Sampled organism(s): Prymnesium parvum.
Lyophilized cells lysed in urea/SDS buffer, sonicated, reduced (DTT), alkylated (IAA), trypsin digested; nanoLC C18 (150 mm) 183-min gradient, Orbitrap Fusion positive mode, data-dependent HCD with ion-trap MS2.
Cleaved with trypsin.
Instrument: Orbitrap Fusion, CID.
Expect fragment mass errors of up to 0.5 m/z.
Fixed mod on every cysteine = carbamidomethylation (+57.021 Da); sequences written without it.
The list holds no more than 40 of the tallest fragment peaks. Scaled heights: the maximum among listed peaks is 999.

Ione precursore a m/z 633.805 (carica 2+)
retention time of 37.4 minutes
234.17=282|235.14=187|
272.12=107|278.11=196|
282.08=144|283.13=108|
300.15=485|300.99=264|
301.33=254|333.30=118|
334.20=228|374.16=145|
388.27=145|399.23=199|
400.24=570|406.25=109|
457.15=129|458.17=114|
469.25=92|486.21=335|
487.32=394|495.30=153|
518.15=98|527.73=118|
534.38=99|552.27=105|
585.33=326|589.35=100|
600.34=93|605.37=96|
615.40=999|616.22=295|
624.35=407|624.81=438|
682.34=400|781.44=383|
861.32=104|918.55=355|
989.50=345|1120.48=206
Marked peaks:
- y4, 406.25
- y6 +FE, 682.34
- y7 +V, 781.44
- y8 +H, 918.55
- y9 +A, 989.50
- y9^2+, 495.30
- b2 +YN, 278.11
- b4 +AH, 486.21
- b5 +V, 585.33
- b7 +FE, 861.32
- b10 +TSA, 1120.48
- y4-18, 388.27
- y5-17, 518.15
- b4-17, 469.25
- p-18^2+, 624.81
Putative IDs:
- YNAHVFETSAK [near certain]
Modified residues: none; Molecular formula: C57H83N15O18; Bonds covered: 6 of 10; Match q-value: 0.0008; Source protein: Uncharacterized protein (AB1Y20_003767, A0AB34J5U9); Species: Prymnesium parvum; Order not fixed by the main ion series: Y1-N2, F6-E7, T8-A10